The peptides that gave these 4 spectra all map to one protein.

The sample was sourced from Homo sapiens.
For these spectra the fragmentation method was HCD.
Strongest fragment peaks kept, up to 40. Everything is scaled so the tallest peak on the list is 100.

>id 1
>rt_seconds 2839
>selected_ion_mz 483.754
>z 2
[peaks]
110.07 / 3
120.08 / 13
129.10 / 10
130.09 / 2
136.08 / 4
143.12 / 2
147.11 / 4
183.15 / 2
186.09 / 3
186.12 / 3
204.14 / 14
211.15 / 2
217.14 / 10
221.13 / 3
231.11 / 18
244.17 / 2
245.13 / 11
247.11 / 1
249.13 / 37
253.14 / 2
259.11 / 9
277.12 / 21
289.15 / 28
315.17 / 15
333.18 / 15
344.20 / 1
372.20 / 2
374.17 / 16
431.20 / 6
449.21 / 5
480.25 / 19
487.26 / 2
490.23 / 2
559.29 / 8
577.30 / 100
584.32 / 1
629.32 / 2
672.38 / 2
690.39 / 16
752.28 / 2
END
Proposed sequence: EFLPFEGK
Match probability: 0.99
Peak labels:
imm. F	120.08
y1-H2O	129.10
y1-NH3	130.09
y1	147.11
internal-LP-CO	183.15
y2-H2O	186.12
y2	204.14
internal-LP	211.15
internal-PF-CO	217.14
internal-PF	245.13
a2	249.13
b2-H2O	259.11
b2	277.12
y5^2+	289.15
y3-H2O	315.17
y3	333.18
b3-H2O	372.20
internal-PFE	374.17
internal-PFEG	431.20
y4	480.25
b4	487.26
y5-H2O	559.29
y5	577.30
y6-H2O	672.38
y6	690.39

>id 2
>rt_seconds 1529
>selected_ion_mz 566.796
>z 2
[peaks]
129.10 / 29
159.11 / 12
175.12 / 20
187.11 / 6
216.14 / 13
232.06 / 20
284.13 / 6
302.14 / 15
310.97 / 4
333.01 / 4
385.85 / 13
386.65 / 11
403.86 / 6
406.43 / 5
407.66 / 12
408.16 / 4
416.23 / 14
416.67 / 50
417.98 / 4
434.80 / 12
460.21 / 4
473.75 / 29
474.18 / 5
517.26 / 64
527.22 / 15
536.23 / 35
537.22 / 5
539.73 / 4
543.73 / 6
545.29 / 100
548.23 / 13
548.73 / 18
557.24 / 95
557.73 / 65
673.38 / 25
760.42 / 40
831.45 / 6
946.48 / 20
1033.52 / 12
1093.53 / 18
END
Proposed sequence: VSDASKPSWR
Match probability: 0.99
Peak labels:
a2	159.11
y1	175.12
b2	187.11
internal-SK	216.14
b3-H2O	284.13
b3	302.14
y7^2+	416.23
b5	460.21
y8^2+	473.75
y9^2+	517.26
y4	545.29
y5	673.38
y6	760.42
y7	831.45
y8	946.48
y9	1033.52

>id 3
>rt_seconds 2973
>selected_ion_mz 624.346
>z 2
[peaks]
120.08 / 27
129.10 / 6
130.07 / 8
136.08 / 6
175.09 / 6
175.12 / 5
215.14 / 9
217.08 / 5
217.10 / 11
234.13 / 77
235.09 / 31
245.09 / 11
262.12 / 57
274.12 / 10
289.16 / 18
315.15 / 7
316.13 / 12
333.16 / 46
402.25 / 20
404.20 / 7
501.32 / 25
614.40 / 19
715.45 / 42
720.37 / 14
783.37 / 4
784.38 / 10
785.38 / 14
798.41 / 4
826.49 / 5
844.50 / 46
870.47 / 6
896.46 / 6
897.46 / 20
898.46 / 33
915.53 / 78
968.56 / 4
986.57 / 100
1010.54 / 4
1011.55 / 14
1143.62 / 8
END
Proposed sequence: NFAAETLVLGGR
Match probability: 0.99
Peak labels:
imm. F	120.08
y1	175.12
internal-TL	215.14
a2	234.13
b2-NH3	245.09
b2	262.12
y3	289.16
b3-H2O	315.15
b3-NH3	316.13
b3	333.16
y4	402.25
b4	404.20
y5	501.32
y6	614.40
y7	715.45
y8-H2O	826.49
y8	844.50
y9	915.53
y10-H2O	968.56
y10	986.57

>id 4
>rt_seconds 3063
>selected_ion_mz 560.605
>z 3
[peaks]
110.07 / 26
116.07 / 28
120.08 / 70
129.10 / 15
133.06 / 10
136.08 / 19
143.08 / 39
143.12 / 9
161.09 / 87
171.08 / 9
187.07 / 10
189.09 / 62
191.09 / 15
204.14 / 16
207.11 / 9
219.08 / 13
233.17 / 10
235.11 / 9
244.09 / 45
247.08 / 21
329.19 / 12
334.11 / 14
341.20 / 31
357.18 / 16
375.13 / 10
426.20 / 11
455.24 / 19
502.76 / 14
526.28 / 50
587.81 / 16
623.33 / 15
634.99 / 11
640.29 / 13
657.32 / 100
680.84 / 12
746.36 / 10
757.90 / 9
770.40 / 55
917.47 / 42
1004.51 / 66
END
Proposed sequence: TSMDAGLSFIMANHGK
Match probability: 0.99
Peak labels:
imm. H	110.07
imm. F	120.08
y1-H2O	129.10
a2	161.09
b2-H2O	171.08
internal-DA	187.07
b2	189.09
internal-SM-CO	191.09
y2	204.14
internal-SF-CO	207.11
internal-SM	219.08
internal-SF	235.11
internal-DAG	244.09
internal-MD	247.08
internal-SMD	334.11
y3	341.20
internal-DAGL	357.18
internal-MDAG	375.13
y4	455.24
y9^2+	502.76
y5	526.28
y11^2+	587.81
y12^2+	623.33
y6-NH3	640.29
y6	657.32
y13^2+	680.84
y14^2+	746.36
y7	770.40
y8	917.47
y9	1004.51

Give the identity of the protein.
tRNA (guanine(10)-N(2))-methyltransferase TRMT11 (TRMT11, Q7Z4G4).

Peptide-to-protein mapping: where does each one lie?
EFLPFEGK (132-139), TSMDAGLSFIMANHGK (197-212), VSDASKPSWR (288-297), NFAAETLVLGGR (358-369).

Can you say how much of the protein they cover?
Residues covered: 46; residues in the protein: 463; coverage: 10%.